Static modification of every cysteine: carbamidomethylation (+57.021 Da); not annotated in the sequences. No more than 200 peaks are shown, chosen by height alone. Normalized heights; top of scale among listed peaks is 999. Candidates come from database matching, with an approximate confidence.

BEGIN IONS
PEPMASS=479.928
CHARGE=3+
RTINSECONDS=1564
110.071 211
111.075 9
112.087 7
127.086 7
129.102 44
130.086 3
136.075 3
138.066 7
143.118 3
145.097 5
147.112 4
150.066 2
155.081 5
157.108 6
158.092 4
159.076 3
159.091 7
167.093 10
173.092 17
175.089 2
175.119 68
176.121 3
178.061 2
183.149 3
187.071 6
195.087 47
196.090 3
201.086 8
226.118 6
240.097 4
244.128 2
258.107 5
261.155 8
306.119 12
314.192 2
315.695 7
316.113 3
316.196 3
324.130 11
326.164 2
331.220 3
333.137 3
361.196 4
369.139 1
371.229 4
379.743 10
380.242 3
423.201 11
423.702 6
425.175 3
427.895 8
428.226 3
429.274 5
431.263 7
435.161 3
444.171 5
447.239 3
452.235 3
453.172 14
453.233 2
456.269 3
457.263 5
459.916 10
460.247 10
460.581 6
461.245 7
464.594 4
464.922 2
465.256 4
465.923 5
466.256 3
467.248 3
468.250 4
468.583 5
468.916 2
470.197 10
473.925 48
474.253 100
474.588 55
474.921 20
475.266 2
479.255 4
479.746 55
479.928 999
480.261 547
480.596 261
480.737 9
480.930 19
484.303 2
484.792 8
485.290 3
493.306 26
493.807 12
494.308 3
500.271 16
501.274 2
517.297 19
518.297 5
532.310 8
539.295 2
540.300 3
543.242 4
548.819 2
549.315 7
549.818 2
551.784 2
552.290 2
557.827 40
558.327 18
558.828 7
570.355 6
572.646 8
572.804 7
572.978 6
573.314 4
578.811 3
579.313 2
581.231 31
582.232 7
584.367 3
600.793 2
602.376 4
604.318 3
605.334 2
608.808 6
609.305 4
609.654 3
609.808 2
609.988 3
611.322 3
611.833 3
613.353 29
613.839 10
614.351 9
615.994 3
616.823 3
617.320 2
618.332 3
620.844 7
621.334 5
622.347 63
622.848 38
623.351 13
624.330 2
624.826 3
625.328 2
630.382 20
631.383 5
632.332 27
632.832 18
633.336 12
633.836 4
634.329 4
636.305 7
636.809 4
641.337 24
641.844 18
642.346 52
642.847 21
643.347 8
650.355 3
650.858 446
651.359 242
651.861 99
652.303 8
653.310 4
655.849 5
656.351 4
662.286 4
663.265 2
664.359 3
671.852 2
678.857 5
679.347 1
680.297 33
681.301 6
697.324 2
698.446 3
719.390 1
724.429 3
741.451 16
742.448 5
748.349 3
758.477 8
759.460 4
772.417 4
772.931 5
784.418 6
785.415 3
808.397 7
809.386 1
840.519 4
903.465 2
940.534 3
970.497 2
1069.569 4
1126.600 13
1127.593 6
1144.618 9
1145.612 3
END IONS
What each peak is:
y1 +R 175.119
y2 +R 331.220
y3 +W 517.297
y4 +I 630.382
y4^2+ 315.695
y5 +K 758.477
y5^2+ 379.743
y6^2+ +V 429.274
y7^2+ +Q 493.306
y8^2+ +E 557.827
y9^2+ +E 622.347
y10^2+ +G 650.858
b2 +HG 195.087
b3 +E 324.130
b4 +E 453.172
b5 +Q 581.231
b6 +V 680.297
b7 +K 808.397
b8^2+ +I 461.245
b10^2+ +WR 632.332
y1-18 157.108
y1-17 158.092
y2-17 314.192
y3-17 500.271
y4-17 613.353
y5-17 741.451
y5-17^2+ 371.229
y6-17 840.519
y7-17^2+ 484.792
y8-18^2+ 548.819
y8-17^2+ 549.315
y9-17^2+ 613.839
y10-17^2+ 642.346
b3-18 306.119
b4-18 435.161
b6-18 662.286
b8-18 903.465
b8-18^2+ 452.235
a2 167.093
a4 425.175
a6 652.303
prec-18^3+ 473.925
prec-17^3+ 474.253
prec^3+ 479.928
prec^2+ 719.390
int. GE-28 159.076
int. GE 187.071
int. EQ-18 240.097
int. EQ 258.107
int. GEE 316.113
int. GEEQ 444.171
int. IWR 456.269
int. KIWR 584.367
imm(H) 110.071
imm(R-17) 112.087
imm(W) 159.091
imm(H) 13C 111.075
y1 13C 176.121
b2 13C 196.090
y4^2+ 13C 316.196
y5^2+ 13C 380.242
prec-17^3+ 13C 474.588
prec-17^3+ 13C2 474.921
prec^3+ 13C 480.261
prec^3+ 13C2 480.596
prec^3+ 13C3 480.930
y7-17^2+ 13C 485.290
y7^2+ 13C 493.807
y7^2+ 13C2 494.308
y3-17 13C 501.274
y3 13C 518.297
y8-17^2+ 13C 549.818
y8^2+ 13C 558.327
y8^2+ 13C2 558.828
b5 13C 582.232
y4-17 13C 614.351
y9^2+ 13C 622.848
y9^2+ 13C2 623.351
y4 13C 631.383
b10^2+ 13C 632.832
b10^2+ 13C2 633.336
b10^2+ 13C3 633.836
y10-17^2+ 13C 642.847
y10-17^2+ 13C2 643.347
y10^2+ 13C 651.359
y10^2+ 13C2 651.861
a6 13C 653.310
b6 13C 681.301
y5-17 13C 742.448
Proposed peptides:
1. HGEEQVKIWRR (confidence 0.99)
PTMs: none
Theoretical neutral mass: 1436.7637 Da
Intensity explained: 87%
Backbone bonds with an ion: 10 of 10
Protein match: Phosphoglycerate mutase 2 (PGAM2, P15259)
Protein positions: 107-117
Organism: Homo sapiens
Order not shown by the fragments: none

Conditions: organism=Homo sapiens. Protease for the digest: trypsin. Peptides were fragmented with HCD.